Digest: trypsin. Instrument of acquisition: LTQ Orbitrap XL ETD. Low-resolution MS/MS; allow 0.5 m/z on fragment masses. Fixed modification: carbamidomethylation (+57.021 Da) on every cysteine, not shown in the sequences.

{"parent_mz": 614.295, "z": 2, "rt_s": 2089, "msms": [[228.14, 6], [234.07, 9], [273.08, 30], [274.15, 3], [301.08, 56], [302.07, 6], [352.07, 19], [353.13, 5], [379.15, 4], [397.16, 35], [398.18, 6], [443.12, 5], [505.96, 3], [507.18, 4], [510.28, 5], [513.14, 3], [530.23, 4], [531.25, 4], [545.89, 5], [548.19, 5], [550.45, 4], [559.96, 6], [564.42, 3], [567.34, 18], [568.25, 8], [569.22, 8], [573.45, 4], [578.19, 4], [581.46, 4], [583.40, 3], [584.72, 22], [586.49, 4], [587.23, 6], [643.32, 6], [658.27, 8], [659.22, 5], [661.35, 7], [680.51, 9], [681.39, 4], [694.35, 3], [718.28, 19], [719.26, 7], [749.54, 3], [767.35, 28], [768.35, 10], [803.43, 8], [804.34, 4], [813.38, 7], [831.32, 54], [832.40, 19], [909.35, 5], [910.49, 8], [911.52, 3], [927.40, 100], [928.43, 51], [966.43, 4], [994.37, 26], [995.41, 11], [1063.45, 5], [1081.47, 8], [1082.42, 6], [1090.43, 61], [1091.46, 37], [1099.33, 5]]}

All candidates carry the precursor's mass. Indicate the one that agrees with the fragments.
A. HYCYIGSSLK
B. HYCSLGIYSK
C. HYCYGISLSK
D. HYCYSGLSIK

It's B: HYCSLGIYSK. Matches (b and y ions) = 6 for A, 16 for B, 10 for C and 7 for D.

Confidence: very high
Identified fragments: 927.40 y8, 1090.43 y9, 301.08 b2, 831.32 b7, 928.43 y8 iso1, 1091.46 y9 iso1, 397.16 y3, 273.08 a2, 767.35 y7, 994.37 b8, 718.28 b6, 832.40 b7 iso1, 567.34 y5, 995.41 b8 iso1, 768.35 y7 iso1, 234.07 y2, 680.51 y6, 568.25 y5 iso1, 1081.47 b9, 661.35 b5, 719.26 b6 iso1, 813.38 b7-18, 1082.42 b9 iso1, 398.18 y3 iso1, 510.28 y4, 909.35 y8-18, 1063.45 b9-18, 443.12 b3-18, 548.19 b4, 530.23 b4-18, 966.43 a8, 379.15 y3-18, 681.39 y6 iso1